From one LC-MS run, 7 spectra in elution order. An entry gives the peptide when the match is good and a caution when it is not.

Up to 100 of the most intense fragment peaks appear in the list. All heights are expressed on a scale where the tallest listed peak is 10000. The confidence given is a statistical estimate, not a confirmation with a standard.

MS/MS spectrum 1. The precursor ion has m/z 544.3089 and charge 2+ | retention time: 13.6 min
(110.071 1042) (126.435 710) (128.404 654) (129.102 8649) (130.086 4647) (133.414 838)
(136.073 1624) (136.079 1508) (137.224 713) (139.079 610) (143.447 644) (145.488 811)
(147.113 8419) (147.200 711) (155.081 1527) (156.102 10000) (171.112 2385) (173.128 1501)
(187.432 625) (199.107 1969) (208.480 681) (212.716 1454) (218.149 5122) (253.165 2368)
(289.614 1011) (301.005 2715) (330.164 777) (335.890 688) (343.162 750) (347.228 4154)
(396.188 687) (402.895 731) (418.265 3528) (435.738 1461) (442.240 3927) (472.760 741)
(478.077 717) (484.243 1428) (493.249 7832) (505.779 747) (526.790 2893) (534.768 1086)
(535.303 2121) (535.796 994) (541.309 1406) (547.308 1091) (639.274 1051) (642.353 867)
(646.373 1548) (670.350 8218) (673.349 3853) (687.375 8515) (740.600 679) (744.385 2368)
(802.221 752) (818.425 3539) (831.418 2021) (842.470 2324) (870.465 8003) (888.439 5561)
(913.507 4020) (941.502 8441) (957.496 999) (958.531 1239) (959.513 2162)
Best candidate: LRGDVEK[+72.0211]AK, probable, 90%
Elemental formula: C46H82N14O16
Mass error: -0.1 ppm
Peaks accounted for:
129.102 → y1-H2O
130.086 → y1-NH3
147.113 → y1
218.149 → y2
253.165 → b2-NH3
330.164 → int(EK[+72.0211])
418.265 → y3
435.738 → b7 2+
442.240 → b4
535.303 → precursor-H2O 2+
535.796 → precursor-NH3 2+
541.309 → b5
547.308 → y4
642.353 → a6
646.373 → y5
670.350 → b6
818.425 → y7
842.470 → a7
870.465 → b7
913.507 → a8
941.502 → b8
957.496 → y8-NH3

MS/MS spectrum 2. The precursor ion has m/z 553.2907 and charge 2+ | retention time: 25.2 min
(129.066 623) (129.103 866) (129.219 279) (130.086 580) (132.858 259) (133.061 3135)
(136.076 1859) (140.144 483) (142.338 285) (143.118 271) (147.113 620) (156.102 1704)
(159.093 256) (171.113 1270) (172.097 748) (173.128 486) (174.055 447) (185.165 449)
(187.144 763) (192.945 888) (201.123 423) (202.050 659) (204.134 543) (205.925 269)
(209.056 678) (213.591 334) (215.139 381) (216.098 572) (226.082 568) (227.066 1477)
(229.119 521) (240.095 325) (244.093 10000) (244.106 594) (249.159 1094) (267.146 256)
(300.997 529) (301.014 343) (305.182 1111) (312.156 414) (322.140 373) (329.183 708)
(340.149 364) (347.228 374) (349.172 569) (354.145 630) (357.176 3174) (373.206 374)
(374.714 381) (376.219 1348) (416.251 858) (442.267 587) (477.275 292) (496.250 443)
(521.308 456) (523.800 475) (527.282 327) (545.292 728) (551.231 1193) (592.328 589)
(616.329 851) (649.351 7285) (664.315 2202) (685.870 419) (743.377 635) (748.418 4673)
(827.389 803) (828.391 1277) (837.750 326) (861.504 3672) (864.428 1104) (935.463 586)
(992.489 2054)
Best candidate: LGAK[+72.0211]LSDSDK, possible, 40%
Peaks accounted for:
129.103 → y1-H2O
130.086 → y1-NH3
143.118 → a2
147.113 → y1
171.113 → b2
349.172 → y3
442.267 → b4
551.231 → y5
664.315 → y6
864.428 → y7
935.463 → y8
992.489 → y9

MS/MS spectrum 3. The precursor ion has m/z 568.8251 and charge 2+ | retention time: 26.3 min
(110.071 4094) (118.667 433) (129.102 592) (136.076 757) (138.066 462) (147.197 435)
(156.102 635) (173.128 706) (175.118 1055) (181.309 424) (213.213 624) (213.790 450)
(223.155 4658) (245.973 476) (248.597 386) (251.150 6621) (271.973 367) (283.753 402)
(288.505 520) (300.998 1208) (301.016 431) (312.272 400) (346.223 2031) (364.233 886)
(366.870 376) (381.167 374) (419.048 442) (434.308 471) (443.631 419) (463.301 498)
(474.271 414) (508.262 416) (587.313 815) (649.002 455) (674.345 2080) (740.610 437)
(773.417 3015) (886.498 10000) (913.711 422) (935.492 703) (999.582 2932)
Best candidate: HLLVSPK[+72.0211]DR, probable, 85%
Elemental formula: C50H85N15O15
Mass error: +0.6 ppm
Peaks accounted for:
110.071 → imm H
175.118 → y1
223.155 → a2
251.150 → b2
346.223 → b3-H2O
364.233 → b3
463.301 → b4
587.313 → y4
674.345 → y5
773.417 → y6
886.498 → y7
999.582 → y8

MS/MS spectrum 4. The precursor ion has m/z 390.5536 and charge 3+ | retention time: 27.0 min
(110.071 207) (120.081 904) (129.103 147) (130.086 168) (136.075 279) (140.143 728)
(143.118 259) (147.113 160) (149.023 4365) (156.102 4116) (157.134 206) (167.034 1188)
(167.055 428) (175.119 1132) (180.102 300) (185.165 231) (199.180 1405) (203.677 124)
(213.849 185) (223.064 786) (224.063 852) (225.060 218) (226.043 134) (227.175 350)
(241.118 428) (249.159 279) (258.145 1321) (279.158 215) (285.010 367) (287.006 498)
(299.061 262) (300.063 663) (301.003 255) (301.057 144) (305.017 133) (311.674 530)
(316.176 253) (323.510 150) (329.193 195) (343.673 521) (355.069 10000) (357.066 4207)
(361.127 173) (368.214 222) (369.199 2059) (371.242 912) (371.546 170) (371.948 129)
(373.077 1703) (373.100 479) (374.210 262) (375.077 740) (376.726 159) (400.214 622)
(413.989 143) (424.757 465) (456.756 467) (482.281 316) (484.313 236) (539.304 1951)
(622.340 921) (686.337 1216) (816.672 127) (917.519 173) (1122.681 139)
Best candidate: GK[+72.0211]LIM[+15.9949]GIGHR, probable, 90%
Elemental formula: C50H88N16O14S
Mass error: +0.3 ppm
Peaks accounted for:
110.071 → imm H
175.119 → y1
241.118 → b2-NH3
258.145 → b2
311.674 → y6-CH4SO 2+
316.176 → b5 2+
343.673 → y6 2+
368.214 → y7-CH4SO 2+
369.199 → y3
371.546 → y9 3+
374.210 → int(LIM[+15.9949])
400.214 → y7 2+
424.757 → y8-CH4SO 2+
456.756 → y8 2+
482.281 → y4
484.313 → b4
539.304 → y5
622.340 → y6-CH4SO
686.337 → y6

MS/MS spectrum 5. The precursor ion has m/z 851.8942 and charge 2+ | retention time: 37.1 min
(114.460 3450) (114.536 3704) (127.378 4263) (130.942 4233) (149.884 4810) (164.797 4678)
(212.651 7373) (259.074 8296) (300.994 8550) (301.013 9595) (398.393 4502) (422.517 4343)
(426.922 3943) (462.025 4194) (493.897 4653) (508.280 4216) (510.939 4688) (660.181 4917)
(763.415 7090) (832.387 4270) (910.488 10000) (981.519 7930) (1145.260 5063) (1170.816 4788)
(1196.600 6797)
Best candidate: EM[+15.9949]TENTAFSSK[+72.0211]IEK, unlikely, 25% / EM[+15.9949]TENTAFSSKIEK[+72.0211], unlikely, 15%
The site of the modification is ambiguous.
Peaks accounted for for the first candidate:
259.074 → b2-H2O
763.415 → y6
910.488 → y7
981.519 → y8
1196.600 → y10

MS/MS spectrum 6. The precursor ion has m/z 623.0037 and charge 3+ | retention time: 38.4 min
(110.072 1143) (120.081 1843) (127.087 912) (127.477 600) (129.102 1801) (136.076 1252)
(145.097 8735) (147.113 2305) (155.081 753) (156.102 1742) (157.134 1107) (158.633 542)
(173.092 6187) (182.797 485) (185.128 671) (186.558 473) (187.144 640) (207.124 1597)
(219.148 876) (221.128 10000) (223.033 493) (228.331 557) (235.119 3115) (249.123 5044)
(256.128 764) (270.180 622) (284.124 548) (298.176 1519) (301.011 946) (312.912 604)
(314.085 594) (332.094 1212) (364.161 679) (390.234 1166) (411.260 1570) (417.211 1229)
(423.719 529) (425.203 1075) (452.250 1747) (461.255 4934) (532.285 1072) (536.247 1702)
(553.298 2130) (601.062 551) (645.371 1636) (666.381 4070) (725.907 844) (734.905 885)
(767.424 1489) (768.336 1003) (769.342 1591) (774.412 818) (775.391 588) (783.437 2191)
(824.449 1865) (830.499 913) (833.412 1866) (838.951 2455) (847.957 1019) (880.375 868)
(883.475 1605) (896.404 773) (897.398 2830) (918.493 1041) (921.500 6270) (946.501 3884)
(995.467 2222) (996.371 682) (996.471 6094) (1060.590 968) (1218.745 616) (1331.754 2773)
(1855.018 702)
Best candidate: TAEPHPK[+72.0211]LPGTIYTAAK, probable, 90%
Elemental formula: C85H135N21O26
Mass error: +0.3 ppm
Peaks accounted for:
110.072 → imm H
129.102 → y1-H2O
136.076 → imm Y
145.097 → y3 2+
147.113 → y1
155.081 → b2-H2O
173.092 → b2
207.124 → int(PH-CO)
235.119 → int(PH)
256.128 → int(PGT)
270.180 → int(PK[+72.0211]-CO)
284.124 → b3-H2O
298.176 → int(PK[+72.0211])
364.161 → int(EPH)
390.234 → y4
411.260 → int(PK[+72.0211]L)
417.211 → b7 2+
452.250 → y9-H2O 2+
461.255 → y9 2+
532.285 → int(PHPK[+72.0211])
536.247 → b5
553.298 → y5
645.371 → int(PHPK[+72.0211]L)
666.381 → y6
725.907 → y13-H2O 2+
734.905 → y13 2+
767.424 → y7
783.437 → y14 2+
824.449 → y8
833.412 → b7
838.951 → y15-H2O 2+
847.957 → y15 2+
883.475 → y16 2+
921.500 → y9
946.501 → b8
1331.754 → y12

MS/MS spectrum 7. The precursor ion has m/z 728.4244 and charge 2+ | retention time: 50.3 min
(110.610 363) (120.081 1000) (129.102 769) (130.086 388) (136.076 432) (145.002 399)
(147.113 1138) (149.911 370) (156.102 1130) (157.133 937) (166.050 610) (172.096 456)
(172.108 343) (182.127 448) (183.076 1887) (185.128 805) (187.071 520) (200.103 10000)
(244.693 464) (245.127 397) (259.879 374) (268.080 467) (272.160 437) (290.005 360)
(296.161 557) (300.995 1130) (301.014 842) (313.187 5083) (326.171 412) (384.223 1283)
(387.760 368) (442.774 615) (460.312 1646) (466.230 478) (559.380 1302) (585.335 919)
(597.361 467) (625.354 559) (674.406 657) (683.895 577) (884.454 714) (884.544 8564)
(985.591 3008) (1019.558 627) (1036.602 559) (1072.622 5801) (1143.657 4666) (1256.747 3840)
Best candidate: AQLASTPLDVK[+72.0211]LK, probable, 90%
Elemental formula: C65H114N16O21
Mass error: -0.1 ppm
Peaks accounted for:
129.102 → y1-H2O
130.086 → y1-NH3
147.113 → y1
157.133 → int(LA-CO)
172.108 → a2
183.076 → b2-NH3
185.128 → int(LA)
200.103 → b2
272.160 → int(LAS)
296.161 → b3-NH3
313.187 → b3
326.171 → int(PLD)
384.223 → b4
442.774 → y7 2+
460.312 → y3
559.380 → y4
625.354 → int(PLDVK[+72.0211])
674.406 → y5
683.895 → y12-H2O 2+
884.544 → y7
985.591 → y8
1072.622 → y9
1143.657 → y10
1256.747 → y11

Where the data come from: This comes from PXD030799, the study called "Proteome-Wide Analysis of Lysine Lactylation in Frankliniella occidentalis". The sample was obtained from Frankliniella sp. BIOUG14947-G11. Survey of lysine lactylation across the proteome of the western flower thrips, a vector of plant viruses. Whole thrips proteins were digested and lactylated peptides were enriched with an anti-lactyllysine antibody; there are no experimental groups. Conditions of this sample: material: whole insect; extract: anti-lactyllysine immunoaffinity enrichment. Peptides were produced with trypsin as the protease. For these measurements the instrument was Q Exactive HF and fragmentation was done by HCD.